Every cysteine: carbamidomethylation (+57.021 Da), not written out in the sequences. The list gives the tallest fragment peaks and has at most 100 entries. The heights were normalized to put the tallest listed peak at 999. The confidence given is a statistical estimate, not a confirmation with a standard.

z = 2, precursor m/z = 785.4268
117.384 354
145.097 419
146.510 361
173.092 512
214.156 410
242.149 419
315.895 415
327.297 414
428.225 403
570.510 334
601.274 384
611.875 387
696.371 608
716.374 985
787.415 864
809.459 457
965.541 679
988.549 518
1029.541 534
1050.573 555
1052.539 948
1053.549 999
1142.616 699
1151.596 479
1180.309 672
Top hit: QLWIELAPLSM(ox)PR - good, 90%
Chemical formula: C72H116N18O19S
Theoretical neutral mass: 1568.8385 Da
Precursor mass error: +0.4 ppm
Share of listed intensity explained: 36%
Bond coverage: 5 of 12
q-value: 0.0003
Protein: Gigaxonin (GAN, Q9H2C0)
Position in protein: 304-316
Taxon: Homo sapiens
Precursor neutral mass: 1568.839 Da
Identified fragments: 214.156 [a2] | 242.149 [b2] | 428.225 [b3] | 716.374 [y6] | 787.415 [y7] | 965.541 [y9-CH4SO] | 1029.541 [y9] | 1142.616 [y10]

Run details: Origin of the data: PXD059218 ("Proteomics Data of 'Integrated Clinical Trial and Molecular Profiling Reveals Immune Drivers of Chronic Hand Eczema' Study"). The sample analysed here came from Homo sapiens. This study profiled chronic hand eczema patients and ran a placebo-controlled trial of dupilumab over 16 weeks. Shotgun proteomics was done on lesional skin biopsies at baseline and week 16, and on serum from patients and healthy donors. Sample conditions: material: skin. Digestion of the proteins employed trypsin. MS instrument: Orbitrap Exploris 480 | fragmentation: HCD.